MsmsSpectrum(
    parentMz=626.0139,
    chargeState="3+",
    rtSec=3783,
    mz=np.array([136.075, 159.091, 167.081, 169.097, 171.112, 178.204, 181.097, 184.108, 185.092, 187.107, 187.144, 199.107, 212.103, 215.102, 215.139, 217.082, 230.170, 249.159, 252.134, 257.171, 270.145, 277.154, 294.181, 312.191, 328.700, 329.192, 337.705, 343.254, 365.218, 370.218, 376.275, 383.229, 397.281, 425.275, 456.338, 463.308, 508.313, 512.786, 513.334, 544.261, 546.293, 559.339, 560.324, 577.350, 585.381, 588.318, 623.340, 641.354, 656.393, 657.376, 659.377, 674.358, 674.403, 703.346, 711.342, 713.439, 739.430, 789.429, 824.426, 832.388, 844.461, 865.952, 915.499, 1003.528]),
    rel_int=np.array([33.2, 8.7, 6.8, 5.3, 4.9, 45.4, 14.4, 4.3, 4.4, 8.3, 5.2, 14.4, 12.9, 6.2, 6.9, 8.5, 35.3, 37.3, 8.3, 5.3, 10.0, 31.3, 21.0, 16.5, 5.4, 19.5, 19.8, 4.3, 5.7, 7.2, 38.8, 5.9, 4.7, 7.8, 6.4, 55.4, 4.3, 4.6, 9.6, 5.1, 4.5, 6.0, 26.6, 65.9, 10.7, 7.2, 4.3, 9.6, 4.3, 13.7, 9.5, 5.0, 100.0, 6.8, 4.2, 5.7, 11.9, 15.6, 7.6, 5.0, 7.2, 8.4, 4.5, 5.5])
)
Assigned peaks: 376.275 (y1 +K(tmt)), 463.308 (y2 +S), 577.350 (y3 +N), 674.403 (y4 +P), 337.705 (y4++), 789.429 (y5 +D), 1003.528 (y7 +DV), 277.154 (b2 +YL), 546.293 (b5 +APT), 659.377 (b6 +I), 559.339 (y3-H2O), 560.324 (y3-NH3), 656.393 (y4-H2O), 657.376 (y4-NH3), 328.700 (y4-H2O++), 329.192 (y4-NH3++), 249.159 (a2), 169.097 (int. AP), 171.112 (int. PT-CO), 181.097 (int. PT-H2O), 184.108 (int. PN-CO), 187.107 (int. DV-CO), 187.144 (int. TI-CO), 199.107 (int. PT), 212.103 (int. PN), 215.102 (int. DV), 215.139 (int. TI), 217.082 (int. TD), 252.134 (int. APT-H2O), 270.145 (int. APT), 294.181 (int. PTI-H2O), 312.191 (int. PTI), 383.229 (int. LAPT), 425.275 (int. PTIL), 641.354 (int. PTILTD), 136.075 (Imm-Y), 230.170 (intact tag)
Best hit: YLAPTILTDVDPNSK(tmt), probability 99%
Calculated monoisotopic mass: 1875.0192 Da; Error: +0.3 ppm; Cleavages seen: 9 of 14; Observed mass: 1875.020 Da

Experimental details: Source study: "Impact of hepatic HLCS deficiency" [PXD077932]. Derived from Mus musculus. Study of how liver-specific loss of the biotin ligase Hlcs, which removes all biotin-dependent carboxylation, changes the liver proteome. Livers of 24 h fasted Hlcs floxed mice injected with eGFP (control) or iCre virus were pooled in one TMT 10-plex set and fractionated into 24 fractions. Experimental condition: run type: fraction series; material: liver; genotype: Hlcs floxed; time: 24 h fasted; tmt mix: eGFP-injected control and iCre-injected Hlcs liver knockout; fraction: 13. The peptides come from proteins digested with trypsin. Spectra were acquired by HCD fragmentation; the instrument was Orbitrap Fusion Lumos.